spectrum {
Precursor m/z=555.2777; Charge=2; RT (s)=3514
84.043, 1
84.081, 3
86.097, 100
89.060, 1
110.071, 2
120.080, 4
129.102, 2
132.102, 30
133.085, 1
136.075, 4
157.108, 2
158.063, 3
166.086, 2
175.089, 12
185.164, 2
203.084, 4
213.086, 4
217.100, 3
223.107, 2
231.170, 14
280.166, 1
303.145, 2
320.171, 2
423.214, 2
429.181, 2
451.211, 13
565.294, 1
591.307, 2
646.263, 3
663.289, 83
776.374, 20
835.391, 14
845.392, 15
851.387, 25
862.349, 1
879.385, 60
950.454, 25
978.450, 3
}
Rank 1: RYMPDICVI (near certain)
Modifications: none
Chemical formula: C49H80N12O13S2
Precursor error: -0.1 ppm
Explained intensity: 88%
What each peak is: 86.10: imm. L/I, 132.10: y1, 136.08: imm. Y, 175.09: internal CV-28, 203.08: internal CV, 213.09: internal PD, 217.10: internal IC, 231.17: y2, 303.15: b2-17, 320.17: b2, 423.21: a3, 429.18: internal PDIC, 451.21: b3, 646.26: b5-17, 663.29: b5, 776.37: b6, 851.39: a7, 862.35: b7-17, 879.39: b7, 950.45: a8, 978.45: b8

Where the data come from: Sample species: Homo sapiens. The samples were not digested with a protease. Which instrument? Q Exactive.